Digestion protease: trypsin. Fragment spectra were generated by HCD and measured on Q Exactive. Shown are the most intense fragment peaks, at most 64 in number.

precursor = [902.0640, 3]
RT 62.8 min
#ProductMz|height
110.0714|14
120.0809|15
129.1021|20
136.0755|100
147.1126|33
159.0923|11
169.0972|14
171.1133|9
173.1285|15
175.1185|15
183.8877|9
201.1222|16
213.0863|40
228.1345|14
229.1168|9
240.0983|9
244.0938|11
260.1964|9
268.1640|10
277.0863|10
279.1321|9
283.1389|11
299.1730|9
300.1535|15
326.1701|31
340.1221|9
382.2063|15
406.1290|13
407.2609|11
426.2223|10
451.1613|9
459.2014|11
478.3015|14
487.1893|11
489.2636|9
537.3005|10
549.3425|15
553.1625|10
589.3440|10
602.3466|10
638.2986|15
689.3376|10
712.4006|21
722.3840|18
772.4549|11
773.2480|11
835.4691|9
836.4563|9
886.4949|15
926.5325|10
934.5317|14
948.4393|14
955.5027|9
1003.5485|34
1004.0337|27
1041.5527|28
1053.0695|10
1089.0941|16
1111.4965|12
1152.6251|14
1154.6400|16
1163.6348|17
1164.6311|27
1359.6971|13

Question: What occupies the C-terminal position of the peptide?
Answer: K, that is, lysine.

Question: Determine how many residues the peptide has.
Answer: 22 residues in total.

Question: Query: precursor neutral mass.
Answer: The calculation (m/z − 1.00728) × 3 returns 2703.170 Da.

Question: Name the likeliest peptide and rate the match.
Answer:
#1 M[+15.9949]EEM[+15.9949]GYQEQDYNLDTLYAAFLK - 99%

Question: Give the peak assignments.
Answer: [(147.11, "y1"), (260.20, "y2"), (407.26, "y3"), (478.30, "y4"), (549.34, "y5"), (712.40, "y6"), (926.53, "y8"), (1041.55, "y9"), (1154.64, "y10"), (277.09, "b2"), (406.13, "b3"), (553.16, "b4"), (773.25, "b6"), (129.10, "y1-H2O"), (213.09, "b2-CH4SO"), (120.08, "imm F"), (136.08, "imm Y")]

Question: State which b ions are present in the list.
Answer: b2, b3, b4 and b6.